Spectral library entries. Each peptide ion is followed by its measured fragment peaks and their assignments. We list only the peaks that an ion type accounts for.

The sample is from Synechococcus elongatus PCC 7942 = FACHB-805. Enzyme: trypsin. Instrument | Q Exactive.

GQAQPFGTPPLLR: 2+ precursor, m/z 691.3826
(101.071;20) [Q immonium] (112.087;3) [R-17 immonium] (120.081;75) [F immonium] (158.092;9) [a(2)] (169.061;26) [b(2)-17] (175.119;24) [y(1)] (183.149;24) [internal-PL-28] (186.087;93) [b(2)] (200.103;18) [internal-QA] (211.144;16) [internal-PL]
(217.133;11) [internal-PF-28] (239.114;6) [b(3)-18] (240.098;8) [b(3)-17] (245.128;8) [internal-PF] (257.124;39) [b(3)] (302.150;5) [internal-PFG] (368.155;4) [b(4)-17] (498.338;4) [y(4)] (554.319;9) [y(10)-18^2+] (578.366;17) [y(5)-17]
(595.392;35) [y(5)] (696.439;5) [y(6)] (753.461;21) [y(7)] (900.529;10) [y(8)] (979.565;8) [y(9)-18] (997.582;100) [y(9)] (1196.668;5) [y(11)]
Estimated probability: 99%

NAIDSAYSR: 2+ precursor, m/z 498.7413
(112.087;4) [R-17 immonium] (131.081;2) [internal-SA-28] (136.076;39) [Y immonium] (141.066;31) [internal-SA-18] (157.108;2) [y(1)-18] (157.133;12) [internal-AI-28] (158.092;100) [a(2)] (159.076;4) [internal-SA] (169.061;4) [b(2)-17] (175.119;24) [y(1)]
(185.056;3) [internal-DS-18] (185.128;4) [internal-AI] (186.087;56) [b(2)] (201.123;3) [internal-ID-28] (203.066;2) [internal-DS] (207.113;2) [internal-AY-28] (223.107;1) [internal-YS-28] (229.118;5) [internal-ID] (235.107;2) [internal-AY] (245.124;13) [y(2)-17]
(251.102;3) [internal-YS] (256.092;8) [internal-DSA-18] (262.151;6) [y(2)] (274.103;7) [internal-DSA] (281.160;5) [b(3)-18] (282.145;7) [b(3)-17] (298.139;2) [internal-IDS-18] (299.171;14) [b(3)] (316.150;2) [internal-IDS] (322.140;2) [internal-SAY]
(408.187;8) [y(3)-17] (409.170;2) [internal-SAYS] (425.213;8) [y(3)] (437.166;2) [internal-DSAY] (496.251;10) [y(4)] (565.274;3) [y(5)-18] (583.283;57) [y(5)] (680.299;9) [y(6)-18] (681.288;3) [y(6)-17] (698.310;76) [y(6)]
(793.383;3) [y(7)-18] (811.393;37) [y(7)] (882.428;2) [y(8)] (883.431;2) [y(8) 13C]
Estimated probability: 99%

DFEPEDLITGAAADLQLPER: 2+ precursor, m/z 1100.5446
(120.081;14) [F immonium] (175.119;25) [y(1)] (199.108;18) [internal-EP-28] (227.102;31) [internal-EP] (235.107;39) [a(2)] (263.102;28) [b(2)] (342.129;100) [internal-PED] (384.187;15) [y(3)-17] (401.214;56) [y(3)] (455.213;45) [internal-PEDL]
(514.297;20) [y(4)] (642.354;11) [y(5)] (755.440;41) [y(6)] (870.461;13) [y(7)] (941.504;23) [y(8)] (1012.542;26) [y(9)] (1083.570;18) [y(10)] (1140.598;52) [y(11)] (1241.650;91) [y(12)] (1354.728;43) [y(13)]
Estimated probability: 99%

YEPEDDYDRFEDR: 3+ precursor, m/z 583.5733
(102.055;8) [E immonium] (112.087;4) [R-17 immonium] (120.081;6) [F immonium] (136.076;100) [Y immonium] (158.093;3) [y(1)-17] (175.119;37) [y(1)] (199.108;13) [internal-EP-28] (227.102;5) [internal-EP] (265.118;37) [a(2)] (290.146;16) [y(2)]
(293.113;8) [b(2)] (342.129;3) [internal-PED] (361.682;10) [y(5)^2+] (419.192;2) [y(3)] (457.155;4) [internal-PEDD] (486.204;5) [y(11)^3+] (486.538;5) [y(11)^3+ 13C] (500.728;14) [y(7)^2+] (548.246;3) [y(4)-18] (558.241;14) [y(8)^2+]
(566.257;3) [y(4)] (615.754;15) [y(9)^2+] (671.270;4) [y(10)-18^2+] (671.771;4) [y(10)-18^2+ 13C] (680.275;17) [y(10)^2+] (719.795;2) [y(11)-18^2+] (720.294;3) [y(11)-17^2+] (728.802;35) [y(11)^2+] (820.356;2) [y(6)-17] (1213.467;2) [y(9)-17]
Estimated probability: 99%